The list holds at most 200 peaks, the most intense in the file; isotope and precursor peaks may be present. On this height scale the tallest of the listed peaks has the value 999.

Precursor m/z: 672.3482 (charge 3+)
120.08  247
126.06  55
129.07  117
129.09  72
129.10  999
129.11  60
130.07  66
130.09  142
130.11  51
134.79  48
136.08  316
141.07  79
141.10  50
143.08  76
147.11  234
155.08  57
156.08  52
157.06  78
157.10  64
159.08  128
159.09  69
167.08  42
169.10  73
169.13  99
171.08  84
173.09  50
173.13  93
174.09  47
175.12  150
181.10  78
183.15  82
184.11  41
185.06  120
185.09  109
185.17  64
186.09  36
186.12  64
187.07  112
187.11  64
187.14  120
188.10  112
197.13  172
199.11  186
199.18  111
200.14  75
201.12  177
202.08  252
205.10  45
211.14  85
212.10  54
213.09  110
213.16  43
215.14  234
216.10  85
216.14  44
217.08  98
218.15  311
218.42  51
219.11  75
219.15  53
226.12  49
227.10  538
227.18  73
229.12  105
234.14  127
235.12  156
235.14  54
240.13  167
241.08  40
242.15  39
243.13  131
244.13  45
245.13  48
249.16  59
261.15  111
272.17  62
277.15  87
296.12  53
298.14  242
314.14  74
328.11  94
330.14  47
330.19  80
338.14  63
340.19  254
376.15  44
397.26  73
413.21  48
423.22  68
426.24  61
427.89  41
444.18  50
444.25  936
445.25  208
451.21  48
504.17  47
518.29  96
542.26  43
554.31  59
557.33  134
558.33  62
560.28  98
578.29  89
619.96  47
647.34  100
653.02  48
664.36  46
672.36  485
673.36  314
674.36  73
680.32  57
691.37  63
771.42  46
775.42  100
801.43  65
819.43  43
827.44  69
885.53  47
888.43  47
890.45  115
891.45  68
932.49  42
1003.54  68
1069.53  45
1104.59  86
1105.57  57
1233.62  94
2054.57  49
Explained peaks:
129.10,y1-H2O
130.09,y1-NH3
147.11,y1
174.09,a2
185.06,b2-NH3
202.08,b2
216.14,y2-H2O
234.14,y2
330.14,b3
340.19,int. PEL
444.25,y4-NH3
445.25,y4-NH3 13C
518.29,y5
647.34,y6
775.42,y7
890.45,y8
1003.54,y9
1104.59,y10
1233.62,y11
Match: SNQPELLETIDKEGQVSK
ID confidence: about even, 50%
Other possibilities: SNQPEILETIDKEGQVSK, about even, 50%

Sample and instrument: Sample conditions: material: conidial surface peptides (trypsin shaving); medium: potato dextrose agar. Protein cleavage by trypsin. The peptides were measured on Q Exactive HF.